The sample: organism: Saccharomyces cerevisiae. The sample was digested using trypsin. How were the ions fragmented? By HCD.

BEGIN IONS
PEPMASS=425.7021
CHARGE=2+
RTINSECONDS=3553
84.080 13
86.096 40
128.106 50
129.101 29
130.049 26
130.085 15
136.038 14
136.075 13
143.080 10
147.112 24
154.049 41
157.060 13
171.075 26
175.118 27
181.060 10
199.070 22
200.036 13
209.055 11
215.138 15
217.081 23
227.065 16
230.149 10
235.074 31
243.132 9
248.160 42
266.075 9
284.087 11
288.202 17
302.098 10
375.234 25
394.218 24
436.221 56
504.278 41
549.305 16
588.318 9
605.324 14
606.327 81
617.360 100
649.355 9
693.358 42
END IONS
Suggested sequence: [+42.0106]-DSGIGMTK - highly likely
Theoretical neutral mass: 849.3902 Da
Backbone bonds with an ion: 6 of 7
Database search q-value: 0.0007
Neutral mass: 849.390 Da
Order not shown by the fragments: G5-M6
Peaks accounted for: [(606.327, "y6"), (436.221, "y4"), (693.358, "y7"), (248.160, "y2"), (86.096, "L/I immonium"), (129.101, "y1-18"), (130.049, "a1"), (147.112, "y1"), (217.081, "a2"), (227.065, "b2-18"), (549.305, "y5"), (130.085, "y1-17"), (84.080, "K-17 immonium"), (284.087, "b3-18"), (302.098, "b3"), (230.149, "y2-18"), (588.318, "y6-18")]